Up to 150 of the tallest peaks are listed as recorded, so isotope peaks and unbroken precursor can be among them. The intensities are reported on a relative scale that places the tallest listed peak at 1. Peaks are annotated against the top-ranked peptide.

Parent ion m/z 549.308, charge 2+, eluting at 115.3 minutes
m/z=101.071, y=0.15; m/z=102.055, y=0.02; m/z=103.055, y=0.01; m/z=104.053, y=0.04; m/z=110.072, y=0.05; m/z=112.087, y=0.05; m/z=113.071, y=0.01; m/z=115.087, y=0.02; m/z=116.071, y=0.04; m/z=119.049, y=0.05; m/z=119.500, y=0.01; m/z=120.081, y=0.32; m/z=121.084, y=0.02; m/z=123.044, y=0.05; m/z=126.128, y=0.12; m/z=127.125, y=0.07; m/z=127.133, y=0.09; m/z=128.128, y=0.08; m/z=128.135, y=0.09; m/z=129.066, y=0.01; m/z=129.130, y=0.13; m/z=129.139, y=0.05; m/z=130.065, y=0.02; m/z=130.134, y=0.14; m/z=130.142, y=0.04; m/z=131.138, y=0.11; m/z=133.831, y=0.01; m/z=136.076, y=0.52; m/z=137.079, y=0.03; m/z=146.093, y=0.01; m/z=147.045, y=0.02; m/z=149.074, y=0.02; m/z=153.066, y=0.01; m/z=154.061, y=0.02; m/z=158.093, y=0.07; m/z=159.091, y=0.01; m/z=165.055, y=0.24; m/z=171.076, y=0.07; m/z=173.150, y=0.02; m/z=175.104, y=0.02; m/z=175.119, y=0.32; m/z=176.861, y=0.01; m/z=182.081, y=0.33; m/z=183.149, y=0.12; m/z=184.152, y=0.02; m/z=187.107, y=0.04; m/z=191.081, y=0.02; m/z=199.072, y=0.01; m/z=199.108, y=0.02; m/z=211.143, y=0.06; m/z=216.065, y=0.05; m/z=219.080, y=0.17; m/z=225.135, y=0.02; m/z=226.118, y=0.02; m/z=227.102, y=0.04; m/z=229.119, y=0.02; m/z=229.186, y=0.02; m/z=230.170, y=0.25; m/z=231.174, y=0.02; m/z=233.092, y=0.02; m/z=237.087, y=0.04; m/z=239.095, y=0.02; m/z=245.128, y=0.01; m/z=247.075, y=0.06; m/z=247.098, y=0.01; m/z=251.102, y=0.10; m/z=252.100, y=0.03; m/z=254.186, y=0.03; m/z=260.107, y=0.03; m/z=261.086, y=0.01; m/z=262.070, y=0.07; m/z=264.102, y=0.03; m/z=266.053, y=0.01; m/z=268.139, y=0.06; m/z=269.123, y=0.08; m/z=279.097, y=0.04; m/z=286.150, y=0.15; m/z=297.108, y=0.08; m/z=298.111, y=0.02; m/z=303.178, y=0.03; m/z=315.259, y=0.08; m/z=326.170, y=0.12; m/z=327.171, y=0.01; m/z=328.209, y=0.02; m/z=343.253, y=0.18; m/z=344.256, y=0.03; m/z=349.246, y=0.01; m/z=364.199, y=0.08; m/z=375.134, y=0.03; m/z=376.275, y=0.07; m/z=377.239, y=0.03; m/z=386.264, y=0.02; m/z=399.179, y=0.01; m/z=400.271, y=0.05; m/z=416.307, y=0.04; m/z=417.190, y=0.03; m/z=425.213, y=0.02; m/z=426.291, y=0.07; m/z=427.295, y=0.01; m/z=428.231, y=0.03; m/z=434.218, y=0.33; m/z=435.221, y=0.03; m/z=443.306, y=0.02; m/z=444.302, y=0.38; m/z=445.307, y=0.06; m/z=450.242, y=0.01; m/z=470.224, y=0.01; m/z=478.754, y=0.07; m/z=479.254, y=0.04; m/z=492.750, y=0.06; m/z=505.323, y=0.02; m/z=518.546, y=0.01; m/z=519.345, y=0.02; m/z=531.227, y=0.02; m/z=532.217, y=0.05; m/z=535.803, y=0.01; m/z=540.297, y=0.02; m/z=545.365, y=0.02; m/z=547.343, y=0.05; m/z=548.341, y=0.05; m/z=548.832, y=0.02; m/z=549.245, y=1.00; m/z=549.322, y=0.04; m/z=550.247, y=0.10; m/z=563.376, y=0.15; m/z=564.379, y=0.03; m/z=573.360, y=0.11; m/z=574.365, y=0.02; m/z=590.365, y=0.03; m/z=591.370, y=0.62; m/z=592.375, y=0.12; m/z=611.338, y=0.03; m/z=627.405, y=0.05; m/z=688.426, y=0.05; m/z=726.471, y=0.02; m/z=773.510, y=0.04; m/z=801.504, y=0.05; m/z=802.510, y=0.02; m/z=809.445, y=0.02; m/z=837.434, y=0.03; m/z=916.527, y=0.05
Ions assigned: 182.081 y1 +Y; 297.108 y2 +D; 343.253 b1 +(tmt)-L; 444.302 b2 +T; 591.370 b3 +F; 688.426 b4 +P; 801.504 b5 +L; 916.527 b6 +D; 279.097 y2-H2O; 426.291 b2-H2O; 573.360 b3-H2O; 315.259 a1; 416.307 a2; 563.376 a3; 773.510 a5; 540.297 prec-H2O++; 183.149 int(PL-CO); 211.143 int(PL); 229.119 int(LD); 245.128 int(FP); 326.170 int(PLD); 120.081 imm F; 136.076 imm Y; 230.170 intact tag; 126.128 tag reporter; 127.125 tag reporter; 127.133 tag reporter; 128.128 tag reporter; 128.135 tag reporter; 129.130 tag reporter; 129.139 tag reporter; 130.134 tag reporter; 130.142 tag reporter; 131.138 tag reporter; 121.084 imm F iso1; 137.079 imm Y iso1; 184.152 int(PL-CO) iso1; 231.174 intact tag iso1; 298.111 y2 iso1; 327.171 int(PLD) iso1; 344.256 b1 iso1; 427.295 b2-H2O iso1; 445.307 b2 iso1; 564.379 a3 iso1; 574.365 b3-H2O iso1; 592.375 b3 iso1; 802.510 b5 iso1
Proposed sequence: (tmt)-LTFPLDY 98%
Modifications: a TMT 6/10/11-plex tag on the N-terminus
Chemical formula: C51[13C]4H81N8[15N]O14
Calculated mass: 1096.6008 Da
Explained intensity: 49%
Backbone bonds with an ion: 6 of 6
Precursor neutral mass: 1096.601 Da
Order not shown by the fragments: none

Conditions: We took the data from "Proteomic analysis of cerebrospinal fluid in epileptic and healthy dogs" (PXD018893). Taxonomy: Canis lupus familiaris. Sample conditions: material: cerebrospinal fluid. Enzyme: trypsin. Instrument of acquisition: Q Exactive Plus.